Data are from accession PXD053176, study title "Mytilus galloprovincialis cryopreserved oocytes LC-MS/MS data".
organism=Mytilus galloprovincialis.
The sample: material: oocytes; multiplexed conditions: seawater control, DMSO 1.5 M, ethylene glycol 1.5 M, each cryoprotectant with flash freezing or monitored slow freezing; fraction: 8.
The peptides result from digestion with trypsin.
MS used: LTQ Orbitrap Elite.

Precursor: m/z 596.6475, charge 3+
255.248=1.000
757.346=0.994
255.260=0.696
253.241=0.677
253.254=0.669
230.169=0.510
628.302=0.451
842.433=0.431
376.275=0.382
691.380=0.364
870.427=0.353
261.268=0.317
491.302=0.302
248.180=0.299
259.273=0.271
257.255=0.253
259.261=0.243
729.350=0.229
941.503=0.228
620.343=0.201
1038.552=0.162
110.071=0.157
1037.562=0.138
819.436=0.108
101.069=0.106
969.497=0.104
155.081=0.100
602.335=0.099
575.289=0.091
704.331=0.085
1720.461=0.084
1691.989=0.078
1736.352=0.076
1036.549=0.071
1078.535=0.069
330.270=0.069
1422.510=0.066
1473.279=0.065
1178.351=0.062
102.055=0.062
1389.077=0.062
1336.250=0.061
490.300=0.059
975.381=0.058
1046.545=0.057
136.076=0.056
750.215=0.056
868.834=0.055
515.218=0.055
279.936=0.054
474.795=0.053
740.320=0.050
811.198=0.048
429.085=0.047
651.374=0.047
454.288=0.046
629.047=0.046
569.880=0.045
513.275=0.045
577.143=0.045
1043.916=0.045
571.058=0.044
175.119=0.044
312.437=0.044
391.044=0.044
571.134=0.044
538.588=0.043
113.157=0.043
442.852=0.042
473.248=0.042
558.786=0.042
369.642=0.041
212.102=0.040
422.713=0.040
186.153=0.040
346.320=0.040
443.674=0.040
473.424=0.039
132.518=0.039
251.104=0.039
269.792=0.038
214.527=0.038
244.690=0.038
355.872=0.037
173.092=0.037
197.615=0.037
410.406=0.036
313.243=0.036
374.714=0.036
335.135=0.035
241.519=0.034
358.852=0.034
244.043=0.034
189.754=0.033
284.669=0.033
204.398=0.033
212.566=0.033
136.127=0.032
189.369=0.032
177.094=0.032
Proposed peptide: LQRDDELVQAEDK(+229.16) (high)
Explained intensity: 38%
Bonds covered: 9 of 12
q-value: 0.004
Assignments: y1 = 376.275; y2 = 491.302; y3 = 620.343; y4 = 691.380; y5 = 819.436; b4 = 513.275; b5 = 628.302; b6 = 757.346; b7 = 870.427; b8 = 969.497; y3-H2O = 602.335; b6-NH3 = 740.320; a6 = 729.350; a7 = 842.433; a8 = 941.503; internal QRDD = 515.218; immonium Q = 101.069; immonium E = 102.055; cleaved tag = 230.169